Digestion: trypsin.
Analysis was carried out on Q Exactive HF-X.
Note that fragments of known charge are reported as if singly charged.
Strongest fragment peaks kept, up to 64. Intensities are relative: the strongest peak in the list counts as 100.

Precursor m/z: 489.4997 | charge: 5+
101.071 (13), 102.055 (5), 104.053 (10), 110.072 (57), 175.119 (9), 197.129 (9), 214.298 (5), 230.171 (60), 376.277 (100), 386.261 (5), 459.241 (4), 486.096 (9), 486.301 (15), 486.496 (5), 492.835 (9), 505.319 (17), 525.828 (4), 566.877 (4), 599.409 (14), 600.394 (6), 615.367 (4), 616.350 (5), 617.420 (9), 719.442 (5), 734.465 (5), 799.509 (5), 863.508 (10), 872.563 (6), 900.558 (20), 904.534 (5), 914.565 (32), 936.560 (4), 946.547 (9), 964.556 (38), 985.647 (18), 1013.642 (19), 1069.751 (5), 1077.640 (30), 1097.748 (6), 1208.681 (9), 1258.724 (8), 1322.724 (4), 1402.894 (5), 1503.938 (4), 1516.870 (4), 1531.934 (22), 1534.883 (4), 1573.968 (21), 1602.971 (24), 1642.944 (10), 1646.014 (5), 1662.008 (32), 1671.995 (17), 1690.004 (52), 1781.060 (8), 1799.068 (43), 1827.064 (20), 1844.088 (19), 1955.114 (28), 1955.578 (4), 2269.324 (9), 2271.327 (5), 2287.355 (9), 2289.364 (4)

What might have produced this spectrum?
#1 (tmt)-SLEK(tmt)EK(tmt)EASHQLK(tmt) (confidence 99%)

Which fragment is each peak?
y1 +K(tmt) (376.28); y3 +QL (617.42); b6 (1402.89); b7 +E (1531.93); b8 +A (1602.97); b9 +S (1690.00); b10 +H (1827.06); b11 +Q (1955.11); y3-H2O (599.41); y3-NH3 (600.39); b9-H2O (1672.00); a7 (1503.94); a9 (1662.01); a10 (1799.07); p-NH3^5 (486.10); int. EK(tmt)E (616.35); imm. Q (101.07); imm. E (102.06); imm. H (110.07); intact tag (230.17); p-NH3^5 13C (486.30)